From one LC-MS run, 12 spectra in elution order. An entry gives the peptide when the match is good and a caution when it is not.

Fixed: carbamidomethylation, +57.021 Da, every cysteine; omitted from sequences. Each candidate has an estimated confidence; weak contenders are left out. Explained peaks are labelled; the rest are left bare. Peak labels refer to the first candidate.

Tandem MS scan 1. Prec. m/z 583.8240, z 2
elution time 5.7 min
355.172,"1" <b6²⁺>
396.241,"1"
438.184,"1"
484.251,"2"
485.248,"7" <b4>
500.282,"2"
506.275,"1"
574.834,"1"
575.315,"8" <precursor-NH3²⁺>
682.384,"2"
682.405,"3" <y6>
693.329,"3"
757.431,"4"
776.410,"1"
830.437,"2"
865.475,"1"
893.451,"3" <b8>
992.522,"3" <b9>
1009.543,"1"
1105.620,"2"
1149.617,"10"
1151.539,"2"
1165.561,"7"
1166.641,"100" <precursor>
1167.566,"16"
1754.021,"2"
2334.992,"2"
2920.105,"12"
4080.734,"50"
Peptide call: RVNDHSLAVR
Confidence: 90%
Close rivals: none
Theoretical neutral mass: 1165.6316 Da
Mass error: +1.6 ppm
Cleavages seen: 4 of 9
Stretches of unproven order: R1-D4, H5-S6, L7-A8

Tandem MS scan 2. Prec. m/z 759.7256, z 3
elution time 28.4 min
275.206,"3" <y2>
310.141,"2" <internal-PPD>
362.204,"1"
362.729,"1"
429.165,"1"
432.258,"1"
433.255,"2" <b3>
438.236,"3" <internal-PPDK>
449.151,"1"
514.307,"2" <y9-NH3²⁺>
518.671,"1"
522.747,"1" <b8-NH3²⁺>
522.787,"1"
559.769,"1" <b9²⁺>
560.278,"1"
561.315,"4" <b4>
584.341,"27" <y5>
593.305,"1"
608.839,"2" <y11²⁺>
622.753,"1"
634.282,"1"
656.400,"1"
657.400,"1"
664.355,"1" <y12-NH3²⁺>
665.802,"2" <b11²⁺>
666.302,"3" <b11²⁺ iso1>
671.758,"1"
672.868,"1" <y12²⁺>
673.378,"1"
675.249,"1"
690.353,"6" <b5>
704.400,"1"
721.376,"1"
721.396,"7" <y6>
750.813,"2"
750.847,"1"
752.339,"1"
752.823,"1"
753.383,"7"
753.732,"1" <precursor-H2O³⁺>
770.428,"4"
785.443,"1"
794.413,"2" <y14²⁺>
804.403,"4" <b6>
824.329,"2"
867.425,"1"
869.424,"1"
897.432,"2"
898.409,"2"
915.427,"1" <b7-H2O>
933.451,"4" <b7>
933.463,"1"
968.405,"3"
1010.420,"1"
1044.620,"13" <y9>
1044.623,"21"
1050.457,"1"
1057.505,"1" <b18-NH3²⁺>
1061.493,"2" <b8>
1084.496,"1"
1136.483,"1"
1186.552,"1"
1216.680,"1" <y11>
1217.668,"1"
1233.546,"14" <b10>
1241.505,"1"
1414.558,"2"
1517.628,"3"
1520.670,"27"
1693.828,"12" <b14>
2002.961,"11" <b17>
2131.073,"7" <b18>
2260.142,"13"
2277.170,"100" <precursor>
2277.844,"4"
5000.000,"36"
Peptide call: RYIQENEQGDPLIHPPDKK
Confidence: 50%
Close rivals: RYIQENEQGDPLLHPPDKK (prob. 50%)
I/L variants: identical fragment masses.

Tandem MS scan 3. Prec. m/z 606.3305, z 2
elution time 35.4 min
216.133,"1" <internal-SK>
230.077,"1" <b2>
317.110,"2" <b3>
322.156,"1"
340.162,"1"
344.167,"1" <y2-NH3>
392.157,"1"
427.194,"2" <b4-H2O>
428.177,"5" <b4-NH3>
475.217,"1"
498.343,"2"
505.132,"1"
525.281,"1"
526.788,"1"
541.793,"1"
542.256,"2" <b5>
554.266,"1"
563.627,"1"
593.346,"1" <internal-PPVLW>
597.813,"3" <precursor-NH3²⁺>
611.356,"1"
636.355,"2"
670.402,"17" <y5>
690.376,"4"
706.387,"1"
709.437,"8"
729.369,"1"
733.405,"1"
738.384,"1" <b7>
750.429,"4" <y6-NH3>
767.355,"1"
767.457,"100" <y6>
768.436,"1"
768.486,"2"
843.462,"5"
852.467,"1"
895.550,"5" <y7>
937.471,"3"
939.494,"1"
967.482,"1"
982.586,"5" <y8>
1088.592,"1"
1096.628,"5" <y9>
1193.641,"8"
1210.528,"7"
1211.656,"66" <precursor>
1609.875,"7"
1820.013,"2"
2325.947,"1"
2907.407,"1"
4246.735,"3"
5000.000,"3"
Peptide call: DNSKPPVLWR
Confidence: 99%
Close rivals: none
Theoretical neutral mass: 1210.6459 Da
Mass error: +0.5 ppm
Cleavages seen: 6 of 9
Stretches of unproven order: P6-V7, L8-R10

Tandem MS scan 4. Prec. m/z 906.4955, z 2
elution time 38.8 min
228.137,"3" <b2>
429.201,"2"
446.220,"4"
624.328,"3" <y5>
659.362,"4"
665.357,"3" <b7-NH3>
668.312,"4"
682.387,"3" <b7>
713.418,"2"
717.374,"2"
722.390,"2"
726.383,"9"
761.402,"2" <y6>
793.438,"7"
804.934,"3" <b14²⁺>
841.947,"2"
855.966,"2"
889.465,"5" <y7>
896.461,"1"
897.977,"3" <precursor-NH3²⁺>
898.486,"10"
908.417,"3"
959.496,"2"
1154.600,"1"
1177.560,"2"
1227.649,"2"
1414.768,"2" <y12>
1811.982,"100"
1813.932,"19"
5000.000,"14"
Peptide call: NLAVGNLLQQHYEKGK
Confidence: 90%
Close rivals: none
Theoretical neutral mass: 1810.9690 Da
Mass error: +4.1 ppm
Cleavages seen: 7 of 15
Stretches of unproven order: N1-L2, A3-V4, G5-L7, L8-Q9, Y12-K14, G15-K16

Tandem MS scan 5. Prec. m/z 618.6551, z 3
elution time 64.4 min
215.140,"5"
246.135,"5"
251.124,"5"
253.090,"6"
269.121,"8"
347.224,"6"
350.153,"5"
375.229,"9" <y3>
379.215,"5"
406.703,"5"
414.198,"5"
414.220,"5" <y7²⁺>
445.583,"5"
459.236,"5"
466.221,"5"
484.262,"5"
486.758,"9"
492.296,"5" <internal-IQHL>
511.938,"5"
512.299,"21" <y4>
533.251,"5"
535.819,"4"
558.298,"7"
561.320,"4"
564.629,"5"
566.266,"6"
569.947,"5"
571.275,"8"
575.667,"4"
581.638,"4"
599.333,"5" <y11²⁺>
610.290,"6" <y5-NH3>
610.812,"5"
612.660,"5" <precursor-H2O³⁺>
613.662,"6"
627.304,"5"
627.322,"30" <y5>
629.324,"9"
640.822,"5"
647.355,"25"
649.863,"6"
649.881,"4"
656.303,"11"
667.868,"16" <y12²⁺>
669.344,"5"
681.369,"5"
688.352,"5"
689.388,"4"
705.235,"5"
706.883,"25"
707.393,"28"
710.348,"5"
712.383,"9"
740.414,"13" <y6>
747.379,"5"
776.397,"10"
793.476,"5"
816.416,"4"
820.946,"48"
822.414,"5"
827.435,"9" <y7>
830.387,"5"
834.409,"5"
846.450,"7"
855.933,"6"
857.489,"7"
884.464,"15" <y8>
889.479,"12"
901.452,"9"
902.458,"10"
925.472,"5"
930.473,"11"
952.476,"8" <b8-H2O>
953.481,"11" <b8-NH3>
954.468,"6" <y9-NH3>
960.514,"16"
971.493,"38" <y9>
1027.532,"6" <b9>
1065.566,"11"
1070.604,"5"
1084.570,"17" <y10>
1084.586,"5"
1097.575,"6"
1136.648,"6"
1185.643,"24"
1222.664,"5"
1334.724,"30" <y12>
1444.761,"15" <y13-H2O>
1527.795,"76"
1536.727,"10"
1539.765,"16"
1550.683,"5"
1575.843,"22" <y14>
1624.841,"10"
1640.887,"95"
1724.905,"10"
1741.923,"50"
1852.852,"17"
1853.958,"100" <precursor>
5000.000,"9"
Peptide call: YDIQHLLSGSIDHSIR
Confidence: 99%
Close rivals: none
Theoretical neutral mass: 1852.9432 Da
Mass error: +0.2 ppm
Cleavages seen: 11 of 15
Stretches of unproven order: Y1-D2, I3-Q4, S14-R16
Apparently also in the isolation window: LTLDNLDRPQLVGLCK/3 at m/z 619.01, with b2 (215.14) | y10 (1185.64) | y13 (1527.80) | y14 (1640.89) | y15 (1741.92)

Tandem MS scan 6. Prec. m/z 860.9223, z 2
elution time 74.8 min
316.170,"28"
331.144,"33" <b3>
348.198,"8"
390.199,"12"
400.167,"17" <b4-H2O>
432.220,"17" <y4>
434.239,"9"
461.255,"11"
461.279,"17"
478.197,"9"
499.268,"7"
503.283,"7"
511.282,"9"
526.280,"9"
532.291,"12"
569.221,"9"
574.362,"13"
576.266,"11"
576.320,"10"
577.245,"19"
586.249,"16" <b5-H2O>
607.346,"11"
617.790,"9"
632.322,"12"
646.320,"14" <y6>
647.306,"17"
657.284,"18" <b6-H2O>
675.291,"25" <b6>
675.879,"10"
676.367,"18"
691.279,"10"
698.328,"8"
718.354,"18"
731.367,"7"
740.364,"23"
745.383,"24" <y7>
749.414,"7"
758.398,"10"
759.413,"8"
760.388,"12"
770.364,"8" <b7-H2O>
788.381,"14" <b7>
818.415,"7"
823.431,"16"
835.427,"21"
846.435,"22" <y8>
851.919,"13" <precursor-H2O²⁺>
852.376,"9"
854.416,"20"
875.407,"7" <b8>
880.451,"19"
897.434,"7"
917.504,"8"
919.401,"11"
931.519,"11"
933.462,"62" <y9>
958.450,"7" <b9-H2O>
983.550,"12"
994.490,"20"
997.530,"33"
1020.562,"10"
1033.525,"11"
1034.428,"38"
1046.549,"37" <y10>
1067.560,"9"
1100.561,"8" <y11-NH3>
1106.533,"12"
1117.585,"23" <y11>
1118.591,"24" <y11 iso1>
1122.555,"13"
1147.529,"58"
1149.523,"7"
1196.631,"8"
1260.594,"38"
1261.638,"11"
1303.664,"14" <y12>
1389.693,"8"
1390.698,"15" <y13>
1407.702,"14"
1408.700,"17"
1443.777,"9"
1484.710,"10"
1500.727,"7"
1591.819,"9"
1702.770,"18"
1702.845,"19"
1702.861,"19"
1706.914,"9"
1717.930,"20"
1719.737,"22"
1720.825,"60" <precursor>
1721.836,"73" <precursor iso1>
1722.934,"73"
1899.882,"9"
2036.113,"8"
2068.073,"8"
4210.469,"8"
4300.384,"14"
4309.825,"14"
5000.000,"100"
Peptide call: CGISWALSTVDVAADR
Confidence: 99%
Close rivals: none
Theoretical neutral mass: 1719.8250 Da
Mass error: +2.9 ppm
Cleavages seen: 9 of 15
Stretches of unproven order: C1-I3, D11-V12, A13-R16

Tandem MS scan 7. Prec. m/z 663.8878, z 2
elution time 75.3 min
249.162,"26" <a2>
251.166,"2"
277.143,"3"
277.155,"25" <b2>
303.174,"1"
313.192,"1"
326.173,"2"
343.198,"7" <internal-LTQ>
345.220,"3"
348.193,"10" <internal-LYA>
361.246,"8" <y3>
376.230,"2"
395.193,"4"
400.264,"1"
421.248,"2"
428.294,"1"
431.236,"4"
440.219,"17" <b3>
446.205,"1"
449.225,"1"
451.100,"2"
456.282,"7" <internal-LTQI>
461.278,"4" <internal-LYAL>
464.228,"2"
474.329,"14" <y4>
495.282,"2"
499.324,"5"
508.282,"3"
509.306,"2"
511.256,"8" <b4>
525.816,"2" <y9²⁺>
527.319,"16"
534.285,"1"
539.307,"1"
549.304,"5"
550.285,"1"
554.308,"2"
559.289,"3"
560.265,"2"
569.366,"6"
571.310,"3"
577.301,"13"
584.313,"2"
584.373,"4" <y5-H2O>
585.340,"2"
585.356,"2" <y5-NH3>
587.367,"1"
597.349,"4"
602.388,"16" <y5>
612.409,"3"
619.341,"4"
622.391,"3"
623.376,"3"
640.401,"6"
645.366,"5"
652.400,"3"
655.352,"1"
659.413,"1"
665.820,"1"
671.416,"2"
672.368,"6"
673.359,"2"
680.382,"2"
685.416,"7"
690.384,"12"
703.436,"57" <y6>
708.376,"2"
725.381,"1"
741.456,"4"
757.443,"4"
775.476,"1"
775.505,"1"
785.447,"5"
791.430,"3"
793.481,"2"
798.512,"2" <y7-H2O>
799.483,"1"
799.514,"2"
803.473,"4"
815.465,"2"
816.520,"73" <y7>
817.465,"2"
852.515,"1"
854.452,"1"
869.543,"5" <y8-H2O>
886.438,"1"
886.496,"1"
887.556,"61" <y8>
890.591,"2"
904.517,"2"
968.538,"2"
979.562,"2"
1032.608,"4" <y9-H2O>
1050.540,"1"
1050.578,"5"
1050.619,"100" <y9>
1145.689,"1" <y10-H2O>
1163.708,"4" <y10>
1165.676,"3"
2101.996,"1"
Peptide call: YLYALTQILTK
Confidence: 99%
Close rivals: none
Theoretical neutral mass: 1325.7595 Da
Mass error: +1.2 ppm
Cleavages seen: 8 of 10
Stretches of unproven order: L9-K11

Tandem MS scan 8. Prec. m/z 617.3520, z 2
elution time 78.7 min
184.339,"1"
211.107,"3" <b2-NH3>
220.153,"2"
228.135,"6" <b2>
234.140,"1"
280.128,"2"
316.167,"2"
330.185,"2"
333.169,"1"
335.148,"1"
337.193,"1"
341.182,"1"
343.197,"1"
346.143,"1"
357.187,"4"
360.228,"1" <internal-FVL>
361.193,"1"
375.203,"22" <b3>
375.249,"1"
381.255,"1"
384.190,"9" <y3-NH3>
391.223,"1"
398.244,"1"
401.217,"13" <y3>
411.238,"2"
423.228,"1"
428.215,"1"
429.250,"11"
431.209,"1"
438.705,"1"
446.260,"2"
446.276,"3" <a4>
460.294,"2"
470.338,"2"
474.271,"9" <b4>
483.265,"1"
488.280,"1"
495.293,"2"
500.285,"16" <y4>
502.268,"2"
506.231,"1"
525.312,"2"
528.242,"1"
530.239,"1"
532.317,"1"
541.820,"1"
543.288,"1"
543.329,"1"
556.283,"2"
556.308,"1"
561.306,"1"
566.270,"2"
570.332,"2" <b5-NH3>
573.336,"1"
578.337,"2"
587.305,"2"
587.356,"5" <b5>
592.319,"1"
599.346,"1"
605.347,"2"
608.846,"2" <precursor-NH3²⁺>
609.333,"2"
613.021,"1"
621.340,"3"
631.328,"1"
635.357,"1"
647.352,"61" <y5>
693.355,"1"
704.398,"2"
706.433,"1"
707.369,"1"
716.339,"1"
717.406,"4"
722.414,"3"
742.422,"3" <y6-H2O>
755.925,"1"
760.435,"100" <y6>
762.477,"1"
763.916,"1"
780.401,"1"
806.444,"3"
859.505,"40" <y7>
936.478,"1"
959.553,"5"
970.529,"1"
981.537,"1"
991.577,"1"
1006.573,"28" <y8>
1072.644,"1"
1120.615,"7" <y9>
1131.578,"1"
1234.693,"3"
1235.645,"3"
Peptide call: LNFVLFVPER
Confidence: 99%
Close rivals: none
Theoretical neutral mass: 1232.6917 Da
Mass error: -1.9 ppm
Cleavages seen: 7 of 9
Stretches of unproven order: P8-R10

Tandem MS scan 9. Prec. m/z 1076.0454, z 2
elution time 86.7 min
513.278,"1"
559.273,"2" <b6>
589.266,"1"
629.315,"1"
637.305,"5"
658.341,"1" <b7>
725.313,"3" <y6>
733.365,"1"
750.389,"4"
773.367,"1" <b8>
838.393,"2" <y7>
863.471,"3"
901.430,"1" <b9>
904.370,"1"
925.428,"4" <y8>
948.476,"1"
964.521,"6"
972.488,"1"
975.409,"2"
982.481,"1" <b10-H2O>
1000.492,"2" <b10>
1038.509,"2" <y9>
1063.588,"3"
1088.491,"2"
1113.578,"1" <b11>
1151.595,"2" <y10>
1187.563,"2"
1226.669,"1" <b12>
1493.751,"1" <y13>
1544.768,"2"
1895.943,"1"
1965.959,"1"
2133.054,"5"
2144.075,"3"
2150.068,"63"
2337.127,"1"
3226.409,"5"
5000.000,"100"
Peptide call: ASETGIVDQVLLSINDEGYK
Confidence: 90%
Close rivals: none
Theoretical neutral mass: 2150.0743 Da
Mass error: +0.9 ppm
Cleavages seen: 9 of 19
Stretches of unproven order: A1-I6, N15-K20

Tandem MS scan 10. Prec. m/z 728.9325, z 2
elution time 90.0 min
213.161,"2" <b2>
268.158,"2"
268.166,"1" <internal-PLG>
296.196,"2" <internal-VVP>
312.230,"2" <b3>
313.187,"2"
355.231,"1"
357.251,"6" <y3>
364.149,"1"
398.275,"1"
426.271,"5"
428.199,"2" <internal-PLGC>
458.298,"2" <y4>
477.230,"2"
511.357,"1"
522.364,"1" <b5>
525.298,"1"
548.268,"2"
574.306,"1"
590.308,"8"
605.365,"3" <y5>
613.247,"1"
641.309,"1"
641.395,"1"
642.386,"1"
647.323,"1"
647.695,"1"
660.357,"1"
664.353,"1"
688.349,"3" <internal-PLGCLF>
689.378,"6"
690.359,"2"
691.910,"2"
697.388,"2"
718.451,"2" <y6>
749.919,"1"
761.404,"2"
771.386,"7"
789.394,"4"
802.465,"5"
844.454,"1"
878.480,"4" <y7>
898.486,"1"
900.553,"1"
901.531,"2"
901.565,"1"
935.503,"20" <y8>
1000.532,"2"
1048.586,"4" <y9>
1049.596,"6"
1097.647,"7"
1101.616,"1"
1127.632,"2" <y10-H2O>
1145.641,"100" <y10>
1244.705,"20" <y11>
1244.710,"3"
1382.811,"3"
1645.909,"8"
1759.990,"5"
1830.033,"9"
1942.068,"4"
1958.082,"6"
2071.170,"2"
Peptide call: LVVPLGCLFTPLK
Confidence: 99%
Close rivals: none
Theoretical neutral mass: 1455.8523 Da
Mass error: -1.3 ppm
Cleavages seen: 9 of 12
Stretches of unproven order: L1-V2, P11-K13

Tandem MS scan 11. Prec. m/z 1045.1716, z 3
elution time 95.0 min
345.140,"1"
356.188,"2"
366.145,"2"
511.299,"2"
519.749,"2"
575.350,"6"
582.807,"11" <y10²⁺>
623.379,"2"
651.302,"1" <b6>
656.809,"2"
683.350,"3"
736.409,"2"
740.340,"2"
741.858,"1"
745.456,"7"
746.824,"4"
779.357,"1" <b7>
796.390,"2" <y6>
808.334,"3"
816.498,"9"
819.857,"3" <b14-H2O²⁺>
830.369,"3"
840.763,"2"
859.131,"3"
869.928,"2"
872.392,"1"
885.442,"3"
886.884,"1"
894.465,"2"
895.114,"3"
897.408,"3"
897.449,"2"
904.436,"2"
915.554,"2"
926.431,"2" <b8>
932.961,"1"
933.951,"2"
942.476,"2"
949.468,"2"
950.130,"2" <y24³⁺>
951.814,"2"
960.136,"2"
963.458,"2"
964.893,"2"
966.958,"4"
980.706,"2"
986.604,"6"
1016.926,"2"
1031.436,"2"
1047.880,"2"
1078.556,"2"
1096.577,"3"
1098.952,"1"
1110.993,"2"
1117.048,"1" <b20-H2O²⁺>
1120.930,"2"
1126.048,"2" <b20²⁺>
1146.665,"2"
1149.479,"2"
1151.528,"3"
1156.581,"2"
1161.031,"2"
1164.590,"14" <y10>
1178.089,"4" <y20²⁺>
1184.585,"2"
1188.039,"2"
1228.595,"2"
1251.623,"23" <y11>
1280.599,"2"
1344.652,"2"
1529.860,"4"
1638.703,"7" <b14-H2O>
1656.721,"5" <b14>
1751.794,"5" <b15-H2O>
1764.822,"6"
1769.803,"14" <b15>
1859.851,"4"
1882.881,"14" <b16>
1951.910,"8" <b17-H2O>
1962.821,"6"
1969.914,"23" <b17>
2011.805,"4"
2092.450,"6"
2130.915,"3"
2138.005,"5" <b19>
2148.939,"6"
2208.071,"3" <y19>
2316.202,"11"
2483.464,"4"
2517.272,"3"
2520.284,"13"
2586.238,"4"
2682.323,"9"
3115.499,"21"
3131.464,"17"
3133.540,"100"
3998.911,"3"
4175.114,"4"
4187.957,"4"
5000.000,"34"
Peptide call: DLGYTTQFDDHLSYLLSPALSSYELER
Confidence: 90%
Close rivals: none
Theoretical neutral mass: 3132.4928 Da
Mass error: +0.1 ppm
Cleavages seen: 11 of 26
Stretches of unproven order: D1-G3, Y4-T6, D9-Y14, P18-A19, S22-R27

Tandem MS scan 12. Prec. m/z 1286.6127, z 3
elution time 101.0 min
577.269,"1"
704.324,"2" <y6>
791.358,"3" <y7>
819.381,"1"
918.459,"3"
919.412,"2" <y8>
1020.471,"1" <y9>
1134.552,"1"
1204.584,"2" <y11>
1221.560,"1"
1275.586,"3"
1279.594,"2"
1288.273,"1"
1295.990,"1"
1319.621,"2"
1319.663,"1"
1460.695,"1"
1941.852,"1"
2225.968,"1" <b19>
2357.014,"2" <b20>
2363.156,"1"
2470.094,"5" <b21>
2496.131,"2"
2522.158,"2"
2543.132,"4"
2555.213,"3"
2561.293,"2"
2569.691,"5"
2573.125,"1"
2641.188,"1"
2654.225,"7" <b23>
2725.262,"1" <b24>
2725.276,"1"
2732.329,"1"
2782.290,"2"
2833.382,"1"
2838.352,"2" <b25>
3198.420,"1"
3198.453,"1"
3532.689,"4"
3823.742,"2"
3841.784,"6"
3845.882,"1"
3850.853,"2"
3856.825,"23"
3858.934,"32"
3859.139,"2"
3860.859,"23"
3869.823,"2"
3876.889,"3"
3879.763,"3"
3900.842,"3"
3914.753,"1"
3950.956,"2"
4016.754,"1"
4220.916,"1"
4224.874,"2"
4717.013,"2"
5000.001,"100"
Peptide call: YAFATFDRDNNGTIDFTEFMLAIALTQSGDLDER
Confidence: 90%
Close rivals: none
Theoretical neutral mass: 3856.7890 Da
Mass error: +7.1 ppm
Cleavages seen: 9 of 33
Stretches of unproven order: Y1-F19, A22-I23, G29-R34

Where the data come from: The sample analysed here came from Adineta vaga. The sample: material: whole animal soluble protein extract. Digestion: trypsin. The experiment used timsTOF Pro as its mass spectrometer.